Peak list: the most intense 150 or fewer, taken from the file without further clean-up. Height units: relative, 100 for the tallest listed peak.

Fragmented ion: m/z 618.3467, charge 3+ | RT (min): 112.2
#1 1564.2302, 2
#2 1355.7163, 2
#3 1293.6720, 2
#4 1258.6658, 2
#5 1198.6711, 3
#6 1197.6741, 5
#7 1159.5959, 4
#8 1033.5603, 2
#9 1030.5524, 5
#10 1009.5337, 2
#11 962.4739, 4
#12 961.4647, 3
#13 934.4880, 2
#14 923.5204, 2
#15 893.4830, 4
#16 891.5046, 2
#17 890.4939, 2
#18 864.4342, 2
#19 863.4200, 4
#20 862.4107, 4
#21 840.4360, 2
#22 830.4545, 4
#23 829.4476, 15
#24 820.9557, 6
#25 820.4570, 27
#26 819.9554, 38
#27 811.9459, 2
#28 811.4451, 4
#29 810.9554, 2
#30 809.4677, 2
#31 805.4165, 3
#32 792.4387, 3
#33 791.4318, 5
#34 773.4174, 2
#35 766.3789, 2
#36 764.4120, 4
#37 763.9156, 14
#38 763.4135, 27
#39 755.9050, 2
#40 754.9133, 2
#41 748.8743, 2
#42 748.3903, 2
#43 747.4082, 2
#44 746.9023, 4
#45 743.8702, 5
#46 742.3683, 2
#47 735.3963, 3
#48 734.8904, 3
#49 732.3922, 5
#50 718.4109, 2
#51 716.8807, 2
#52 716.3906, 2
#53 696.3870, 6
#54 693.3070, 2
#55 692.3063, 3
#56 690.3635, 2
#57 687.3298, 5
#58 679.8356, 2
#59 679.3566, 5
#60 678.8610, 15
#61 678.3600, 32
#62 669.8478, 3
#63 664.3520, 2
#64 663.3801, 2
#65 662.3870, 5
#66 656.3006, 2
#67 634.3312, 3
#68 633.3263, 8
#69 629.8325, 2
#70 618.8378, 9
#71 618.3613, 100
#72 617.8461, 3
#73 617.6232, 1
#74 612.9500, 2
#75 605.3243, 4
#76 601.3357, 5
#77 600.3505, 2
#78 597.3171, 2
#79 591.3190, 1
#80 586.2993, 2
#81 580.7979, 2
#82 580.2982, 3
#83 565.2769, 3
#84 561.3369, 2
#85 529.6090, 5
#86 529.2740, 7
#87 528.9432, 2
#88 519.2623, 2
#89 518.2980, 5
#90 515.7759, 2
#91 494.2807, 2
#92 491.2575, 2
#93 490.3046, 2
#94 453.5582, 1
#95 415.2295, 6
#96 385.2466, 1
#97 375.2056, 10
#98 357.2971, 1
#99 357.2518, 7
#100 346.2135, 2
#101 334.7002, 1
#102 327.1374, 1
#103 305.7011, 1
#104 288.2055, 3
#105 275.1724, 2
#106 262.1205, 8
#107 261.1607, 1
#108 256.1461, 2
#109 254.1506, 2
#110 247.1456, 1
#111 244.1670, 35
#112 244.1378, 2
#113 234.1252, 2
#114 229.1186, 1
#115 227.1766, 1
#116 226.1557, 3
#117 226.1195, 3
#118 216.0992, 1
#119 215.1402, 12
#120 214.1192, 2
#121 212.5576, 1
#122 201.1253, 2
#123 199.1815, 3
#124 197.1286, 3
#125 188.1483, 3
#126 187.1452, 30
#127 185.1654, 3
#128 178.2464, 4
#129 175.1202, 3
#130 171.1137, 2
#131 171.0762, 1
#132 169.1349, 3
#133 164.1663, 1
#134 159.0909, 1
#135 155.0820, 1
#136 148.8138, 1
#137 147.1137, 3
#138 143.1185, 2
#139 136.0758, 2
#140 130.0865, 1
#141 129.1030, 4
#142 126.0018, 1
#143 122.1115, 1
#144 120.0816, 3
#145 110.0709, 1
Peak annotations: no ion series assigned
Best candidate: unassigned

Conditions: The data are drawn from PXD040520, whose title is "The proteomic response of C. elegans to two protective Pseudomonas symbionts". Biological source: Caenorhabditis elegans. The sample: material: whole body; genotype: wild type; treatment: Pseudomonas lurida MYb11; time: 12 h post L4 (young adult); medium: peptone-free medium plates. Peptides were produced with trypsin as the protease. MS/MS on Orbitrap Fusion Lumos, fragmentation by HCD.